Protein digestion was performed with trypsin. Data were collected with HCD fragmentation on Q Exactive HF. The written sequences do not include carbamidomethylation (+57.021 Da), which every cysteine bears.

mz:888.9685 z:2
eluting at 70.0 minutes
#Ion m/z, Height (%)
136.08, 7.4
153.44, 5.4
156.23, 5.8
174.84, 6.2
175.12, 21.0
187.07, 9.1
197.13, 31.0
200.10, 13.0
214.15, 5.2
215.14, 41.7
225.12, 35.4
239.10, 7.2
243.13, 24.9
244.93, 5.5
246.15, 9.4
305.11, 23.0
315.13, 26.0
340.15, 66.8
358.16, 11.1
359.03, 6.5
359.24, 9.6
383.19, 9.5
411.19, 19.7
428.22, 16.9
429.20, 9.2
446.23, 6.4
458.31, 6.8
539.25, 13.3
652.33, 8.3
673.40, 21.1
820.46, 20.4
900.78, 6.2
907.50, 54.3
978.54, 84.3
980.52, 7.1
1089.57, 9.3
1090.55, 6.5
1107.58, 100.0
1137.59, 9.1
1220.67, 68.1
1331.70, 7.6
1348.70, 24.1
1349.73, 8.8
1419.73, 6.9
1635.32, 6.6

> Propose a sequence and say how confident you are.
1. ELDAQLEASFSQVLAR - very likely, 90%

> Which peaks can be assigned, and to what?
175.12,y1+
246.15,y2+
359.24,y3+
458.31,y4+
673.40,y6+
820.46,y7+
907.50,y8+
978.54,y9+
1107.58,y10+
1220.67,y11+
1348.70,y12+
1419.73,y13+
243.13,b2+
358.16,b3+
429.20,b4+
1089.57,y10-H2O+
1090.55,y10-NH3+
1331.70,y12-NH3+
225.12,b2-H2O+
340.15,b3-H2O+
411.19,b4-H2O+
539.25,b5-H2O+
652.33,b6-H2O+
215.14,a2+
187.07,internal-DA
200.10,internal-AQ
315.13,internal-DAQ

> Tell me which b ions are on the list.
b2, b3 and b4.